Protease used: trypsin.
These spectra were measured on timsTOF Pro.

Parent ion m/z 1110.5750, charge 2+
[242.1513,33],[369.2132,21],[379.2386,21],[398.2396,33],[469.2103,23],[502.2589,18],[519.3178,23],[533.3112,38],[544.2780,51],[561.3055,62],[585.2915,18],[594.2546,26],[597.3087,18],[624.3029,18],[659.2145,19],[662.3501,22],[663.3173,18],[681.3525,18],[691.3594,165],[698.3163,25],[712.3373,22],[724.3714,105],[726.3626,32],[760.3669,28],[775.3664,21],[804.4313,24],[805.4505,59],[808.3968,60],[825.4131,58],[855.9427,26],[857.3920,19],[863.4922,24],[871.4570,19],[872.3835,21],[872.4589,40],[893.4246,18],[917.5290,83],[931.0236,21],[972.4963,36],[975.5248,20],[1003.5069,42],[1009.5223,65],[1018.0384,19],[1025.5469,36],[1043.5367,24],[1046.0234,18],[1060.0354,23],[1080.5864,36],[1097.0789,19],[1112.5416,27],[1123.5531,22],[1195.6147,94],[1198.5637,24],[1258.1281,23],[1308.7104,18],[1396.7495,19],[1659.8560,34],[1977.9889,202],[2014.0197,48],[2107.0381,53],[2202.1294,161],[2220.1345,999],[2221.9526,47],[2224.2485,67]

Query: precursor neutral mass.
By the relation M = (m/z − 1.00728) × 2, M is 2219.135 Da.

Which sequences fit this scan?
IQVGYYTSLDYIIGDTGITK (prob. 99%)

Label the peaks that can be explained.
prec = 2220.1345, y7 = 691.3594, b6 = 724.3714, y11 = 1195.6147, y9 = 917.5290, b5 = 561.3055, b7-NH3 = 808.3968, b7 = 825.4131, y19 = 2107.0381, b5-NH3 = 544.2780, a5 = 533.3112, b9 = 1025.5469, y10 = 1080.5864, y15 = 1659.8560, b2 = 242.1513, b4 = 398.2396, y8 = 804.4313, y5 = 519.3178, y12 = 1308.7104

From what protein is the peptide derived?
E3 ubiquitin-protein ligase TRIM36 (TRIM36, Q9NQ86), residues 552 to 571.